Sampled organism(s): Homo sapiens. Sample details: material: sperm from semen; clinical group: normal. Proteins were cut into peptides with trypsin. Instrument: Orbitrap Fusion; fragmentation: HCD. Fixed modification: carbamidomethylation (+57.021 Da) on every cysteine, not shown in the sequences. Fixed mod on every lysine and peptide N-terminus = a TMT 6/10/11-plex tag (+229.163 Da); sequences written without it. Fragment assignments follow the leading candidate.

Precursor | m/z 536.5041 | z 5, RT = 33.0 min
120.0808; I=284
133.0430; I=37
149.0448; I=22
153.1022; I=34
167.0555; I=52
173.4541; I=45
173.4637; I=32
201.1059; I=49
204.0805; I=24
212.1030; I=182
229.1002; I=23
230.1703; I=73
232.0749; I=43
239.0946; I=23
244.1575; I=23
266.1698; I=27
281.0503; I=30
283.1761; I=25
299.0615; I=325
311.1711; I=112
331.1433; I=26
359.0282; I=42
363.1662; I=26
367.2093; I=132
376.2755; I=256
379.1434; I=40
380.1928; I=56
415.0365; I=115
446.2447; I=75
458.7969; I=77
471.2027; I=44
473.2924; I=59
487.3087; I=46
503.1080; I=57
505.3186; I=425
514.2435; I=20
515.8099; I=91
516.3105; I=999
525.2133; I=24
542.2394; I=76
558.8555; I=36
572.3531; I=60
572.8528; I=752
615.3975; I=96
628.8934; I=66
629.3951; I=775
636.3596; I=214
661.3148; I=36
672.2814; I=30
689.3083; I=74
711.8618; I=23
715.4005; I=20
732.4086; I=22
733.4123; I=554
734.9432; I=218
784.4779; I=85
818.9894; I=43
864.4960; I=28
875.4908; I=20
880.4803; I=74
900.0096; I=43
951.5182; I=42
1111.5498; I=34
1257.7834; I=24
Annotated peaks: 376.2755: y1 +K; 505.3186: y2 +E; 636.3596: y3 +M; 733.4123: y4 +P; 367.2093: y4 2+; 880.4803: y5 +F; 951.5182: y6 +A; 1111.5498: y7 +C; 446.2447: b2 +DT; 458.7969: b4 2+ +IK; 516.3105: b5 2+ +D; 572.8528: b6 2+ +L; 1257.7834: b7 +L; 629.3951: b7 2+; 734.9432: b9 2+ +PN; 784.4779: b10 2+ +V; 864.4960: b11 2+ +C; 900.0096: b12 2+ +A; 487.3087: y2-H2O; 244.1575: y2-H2O 2+; 715.4005: y4-H2O; 201.1059: internal PM-CO; 204.0805: internal CA-CO; 212.1030: internal PN; 229.1002: internal PM; 232.0749: internal CA; 311.1711: internal PNV; 331.1433: internal VCA; 379.1434: internal CAF; 471.2027: internal PNVC; 473.2924: internal KD; 542.2394: internal PNVCA; 689.3083: internal PNVCAF; 120.0808: F immonium; 133.0430: C(cam) immonium; 230.1703: whole tag
Best match: DTIKDLLPNVCAFPMEK
Estimated confidence: 0.99
Alternative assignments: -
Elemental formula: C112[13C]12H203N24[15N]3O33S2
Precursor mass error: +1.8 ppm
Matched intensity: 80%
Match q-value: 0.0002
Protein: Kunitz-type protease inhibitor 3 (SPINT3, P49223)
Protein's organism: Homo sapiens
Precursor neutral mass: 2677.484 Da
Order not shown by the fragments: D1-T2, I3-K4, P8-N9